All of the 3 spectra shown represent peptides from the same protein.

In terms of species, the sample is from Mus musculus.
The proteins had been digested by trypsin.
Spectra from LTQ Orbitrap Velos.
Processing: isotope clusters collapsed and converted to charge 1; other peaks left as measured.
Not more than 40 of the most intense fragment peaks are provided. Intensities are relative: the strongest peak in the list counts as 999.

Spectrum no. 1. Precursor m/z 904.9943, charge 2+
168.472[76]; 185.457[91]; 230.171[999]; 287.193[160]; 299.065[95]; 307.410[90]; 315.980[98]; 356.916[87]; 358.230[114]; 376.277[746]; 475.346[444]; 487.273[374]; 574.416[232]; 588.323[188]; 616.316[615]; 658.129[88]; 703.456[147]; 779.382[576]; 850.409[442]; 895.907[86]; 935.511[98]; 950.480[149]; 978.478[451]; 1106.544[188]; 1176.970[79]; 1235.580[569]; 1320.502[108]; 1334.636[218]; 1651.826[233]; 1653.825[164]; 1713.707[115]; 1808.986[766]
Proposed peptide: (tmt)-GAEEYAQQEVVK(tmt)
ID confidence: firm, 99%
Fragment ions: cleaved tag 230.171 | b1 287.193 | b2 358.230 | y1 376.277 | y2 475.346 | b3 487.273 | y3 574.416 | a4 588.323 | b4 616.316 | y4 703.456 | b5 779.382 | a7 950.480 | b7 978.478 | b8 1106.544 | b9 1235.580 | b10 1334.636 | prec 1808.986

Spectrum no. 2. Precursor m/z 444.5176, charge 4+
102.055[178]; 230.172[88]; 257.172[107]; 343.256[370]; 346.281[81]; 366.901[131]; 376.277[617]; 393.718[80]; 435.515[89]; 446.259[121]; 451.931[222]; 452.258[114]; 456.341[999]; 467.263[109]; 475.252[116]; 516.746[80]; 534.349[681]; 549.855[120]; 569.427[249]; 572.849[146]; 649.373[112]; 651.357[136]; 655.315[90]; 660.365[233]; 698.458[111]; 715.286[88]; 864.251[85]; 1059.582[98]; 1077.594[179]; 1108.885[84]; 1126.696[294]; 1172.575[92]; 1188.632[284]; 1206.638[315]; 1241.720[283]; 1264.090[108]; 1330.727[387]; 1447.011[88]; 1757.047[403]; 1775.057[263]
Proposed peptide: LILEK(tmt)YHDGTK(tmt)
ID confidence: firm, 99%
Fragment ions: imm E 102.055 | cleaved tag 230.172 | y1 376.277 | y5^2 393.718 | b10^3 467.263 | y6^2 475.252 | y3 534.349 | y4 649.373 | b7 1126.696 | b8 1241.720 | prec 1775.057

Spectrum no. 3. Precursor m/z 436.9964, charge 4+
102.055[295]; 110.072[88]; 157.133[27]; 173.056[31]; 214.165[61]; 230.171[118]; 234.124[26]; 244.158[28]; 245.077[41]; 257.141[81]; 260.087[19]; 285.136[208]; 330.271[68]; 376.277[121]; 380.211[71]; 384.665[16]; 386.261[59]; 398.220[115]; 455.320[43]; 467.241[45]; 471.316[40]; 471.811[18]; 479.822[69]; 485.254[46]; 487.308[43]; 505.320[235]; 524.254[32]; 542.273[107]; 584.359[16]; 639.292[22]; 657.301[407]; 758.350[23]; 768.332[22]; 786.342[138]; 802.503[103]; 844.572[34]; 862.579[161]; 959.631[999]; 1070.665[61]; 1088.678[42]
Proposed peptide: HFISGDEPK(tmt)EK(tmt)
ID confidence: firm, 99%
Fragment ions: imm E 102.055 | imm H 110.072 | internal-GD 173.056 | cleaved tag 230.171 | b4-H2O^2 234.124 | y2-H2O^2 244.158 | internal-DE 245.077 | a2 257.141 | internal-SGD 260.087 | b2 285.136 | y1 376.277 | b3-H2O 380.211 | b3 398.220 | internal-PK(tmt) 455.320 | b4-H2O 467.241 | y4-H2O^2 471.316 | y4-NH3^2 471.811 | b4 485.254 | y2-H2O 487.308 | y2 505.320 | b5 542.273 | internal-EPK(tmt) 584.359 | b6-H2O 639.292 | b6 657.301 | a7 758.350 | b7-H2O 768.332 | b7 786.342 | y3-H2O 844.572 | y3 862.579 | y4 959.631 | y5-H2O 1070.665 | y5 1088.678

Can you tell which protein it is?
2',3'-cyclic-nucleotide 3'-phosphodiesterase (Cnp, P16330).

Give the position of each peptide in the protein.
LILEKYHDGTK (69-79), HFISGDEPKEK (224-234), GAEEYAQQEVVK (263-274).

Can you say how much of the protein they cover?
34 of 420 residues, which is 8%.